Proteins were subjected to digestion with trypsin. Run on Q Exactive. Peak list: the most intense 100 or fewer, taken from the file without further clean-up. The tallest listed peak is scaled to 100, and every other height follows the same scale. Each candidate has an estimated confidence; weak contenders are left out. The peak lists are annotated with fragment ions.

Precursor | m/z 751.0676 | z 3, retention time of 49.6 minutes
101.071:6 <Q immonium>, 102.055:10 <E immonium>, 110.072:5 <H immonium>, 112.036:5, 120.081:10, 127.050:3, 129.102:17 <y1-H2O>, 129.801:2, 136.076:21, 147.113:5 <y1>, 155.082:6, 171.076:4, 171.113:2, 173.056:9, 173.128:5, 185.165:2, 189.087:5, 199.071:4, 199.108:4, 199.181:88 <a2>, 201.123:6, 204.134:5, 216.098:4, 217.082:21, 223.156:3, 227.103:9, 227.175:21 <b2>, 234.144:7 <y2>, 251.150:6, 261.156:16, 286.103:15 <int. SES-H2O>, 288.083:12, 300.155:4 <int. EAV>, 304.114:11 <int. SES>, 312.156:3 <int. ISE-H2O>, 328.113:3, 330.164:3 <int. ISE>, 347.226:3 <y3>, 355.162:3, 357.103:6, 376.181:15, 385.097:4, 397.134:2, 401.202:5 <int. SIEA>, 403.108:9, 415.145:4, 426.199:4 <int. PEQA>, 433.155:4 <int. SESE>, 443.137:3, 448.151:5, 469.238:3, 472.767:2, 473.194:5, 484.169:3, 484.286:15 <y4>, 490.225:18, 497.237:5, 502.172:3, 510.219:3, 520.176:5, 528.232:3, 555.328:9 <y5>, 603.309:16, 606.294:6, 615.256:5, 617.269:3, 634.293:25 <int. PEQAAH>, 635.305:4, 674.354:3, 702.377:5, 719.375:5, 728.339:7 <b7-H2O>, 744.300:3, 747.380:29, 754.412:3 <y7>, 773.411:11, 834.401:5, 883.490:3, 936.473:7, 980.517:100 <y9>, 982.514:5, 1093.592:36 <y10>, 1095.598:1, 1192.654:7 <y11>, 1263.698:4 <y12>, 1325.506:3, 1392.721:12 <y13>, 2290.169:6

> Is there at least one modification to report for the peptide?
No reportable modification.

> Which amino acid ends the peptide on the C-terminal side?
Lysine (K).

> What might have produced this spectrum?
LISESESIEAVLPEQAAHISK [0.99]

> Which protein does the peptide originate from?
Glycoside hydrolase (TPE_1105, S6A3J0, Treponema pedis), residues 367 to 387.

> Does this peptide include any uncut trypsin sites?
It has none.

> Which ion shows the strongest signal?
Identity of m/z 980.517: y9 - the last 9 residues (PEQAAHISK), charge 1+.

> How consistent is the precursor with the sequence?
We calculate m/z 751.0654, so the error is +2.9 ppm.